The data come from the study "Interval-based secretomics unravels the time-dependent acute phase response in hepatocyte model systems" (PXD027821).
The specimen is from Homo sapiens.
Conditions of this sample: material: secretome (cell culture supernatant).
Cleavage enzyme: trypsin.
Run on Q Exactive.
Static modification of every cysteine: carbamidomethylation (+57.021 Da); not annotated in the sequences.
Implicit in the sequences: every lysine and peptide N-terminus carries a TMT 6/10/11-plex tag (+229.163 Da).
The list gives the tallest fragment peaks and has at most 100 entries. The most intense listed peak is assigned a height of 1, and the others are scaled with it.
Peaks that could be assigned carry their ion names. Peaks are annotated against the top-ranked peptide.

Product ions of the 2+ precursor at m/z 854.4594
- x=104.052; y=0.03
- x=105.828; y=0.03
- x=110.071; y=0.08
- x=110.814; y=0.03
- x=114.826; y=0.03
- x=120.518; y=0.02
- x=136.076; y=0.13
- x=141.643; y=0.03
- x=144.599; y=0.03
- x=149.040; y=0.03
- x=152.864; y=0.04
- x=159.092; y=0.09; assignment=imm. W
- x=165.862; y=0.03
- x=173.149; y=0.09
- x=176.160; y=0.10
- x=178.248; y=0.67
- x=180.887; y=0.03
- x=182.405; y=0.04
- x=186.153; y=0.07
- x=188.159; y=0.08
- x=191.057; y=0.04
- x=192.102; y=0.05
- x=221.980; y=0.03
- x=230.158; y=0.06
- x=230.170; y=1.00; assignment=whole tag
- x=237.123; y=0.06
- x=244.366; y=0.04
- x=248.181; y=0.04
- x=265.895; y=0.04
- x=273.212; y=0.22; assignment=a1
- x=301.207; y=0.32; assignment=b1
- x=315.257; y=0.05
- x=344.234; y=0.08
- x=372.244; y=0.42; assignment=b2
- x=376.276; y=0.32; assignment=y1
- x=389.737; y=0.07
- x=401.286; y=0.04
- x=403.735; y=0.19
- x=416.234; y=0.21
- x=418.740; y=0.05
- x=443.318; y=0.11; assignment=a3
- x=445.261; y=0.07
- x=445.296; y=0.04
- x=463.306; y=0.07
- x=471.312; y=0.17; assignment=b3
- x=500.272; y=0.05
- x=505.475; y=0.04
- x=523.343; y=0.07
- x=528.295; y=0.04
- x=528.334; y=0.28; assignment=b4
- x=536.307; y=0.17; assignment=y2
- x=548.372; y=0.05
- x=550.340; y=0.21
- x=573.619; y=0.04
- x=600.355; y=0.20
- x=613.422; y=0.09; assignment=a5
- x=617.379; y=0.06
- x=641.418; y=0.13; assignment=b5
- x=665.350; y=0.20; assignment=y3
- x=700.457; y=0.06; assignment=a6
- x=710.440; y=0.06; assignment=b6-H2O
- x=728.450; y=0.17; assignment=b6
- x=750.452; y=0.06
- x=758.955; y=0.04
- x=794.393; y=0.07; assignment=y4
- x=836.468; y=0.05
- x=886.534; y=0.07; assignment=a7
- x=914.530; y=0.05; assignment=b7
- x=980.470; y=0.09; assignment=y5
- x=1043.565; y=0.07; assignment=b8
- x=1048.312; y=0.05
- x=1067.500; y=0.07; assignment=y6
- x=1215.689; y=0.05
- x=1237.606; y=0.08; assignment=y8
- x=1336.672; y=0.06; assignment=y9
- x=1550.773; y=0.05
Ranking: {"AAVGLSWEECK": "99%"}
PTMs: only the fixed ones
Chemical formula: C70[13C]8H124N16[15N]2O22S
Calculated monoisotopic mass: 1706.9067 Da
Explained intensity: 53%
From protein: Fatty acid synthase (FASN, P49327)
Organism: Homo sapiens
Precursor neutral mass: 1706.904 Da
Order not fixed by the main ion series: none